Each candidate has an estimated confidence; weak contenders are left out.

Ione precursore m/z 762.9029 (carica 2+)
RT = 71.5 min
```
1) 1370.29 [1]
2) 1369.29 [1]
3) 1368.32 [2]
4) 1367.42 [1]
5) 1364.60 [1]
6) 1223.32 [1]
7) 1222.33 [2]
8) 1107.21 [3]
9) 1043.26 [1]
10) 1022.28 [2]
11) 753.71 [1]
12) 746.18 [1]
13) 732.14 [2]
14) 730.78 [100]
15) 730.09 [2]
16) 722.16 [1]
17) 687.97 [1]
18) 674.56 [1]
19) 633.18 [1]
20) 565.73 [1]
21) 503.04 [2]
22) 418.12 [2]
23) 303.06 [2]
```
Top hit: [TMTpro]-ISQLM[Oxidation]EAEQR, probability 0.90
Molecular formula: C57[13C]7H110N16[15N]2O22S
Monoisotopic mass: 1523.7938 Da
Bond coverage: 3 of 9
Peaks accounted for:
ion	m/z
y2	303.06
b1	418.12
y4	503.04
y9	1107.21

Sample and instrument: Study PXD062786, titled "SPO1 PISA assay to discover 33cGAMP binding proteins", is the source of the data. The sample derives from Bacillus phage SPO1. Sample details: material: phage-infected cell lysate; extract: soluble protein after heat treatment (PISA); multiplexed conditions: buffer control, 3′3′-cGAMP 200 µM, 3′3′-cGG 200 µM; heat gradient 48–58 °C. Peptides were generated by digestion with trypsin. Fragmentation: CID; instrument: Orbitrap Eclipse. Expect fragment mass errors of up to 0.5 m/z.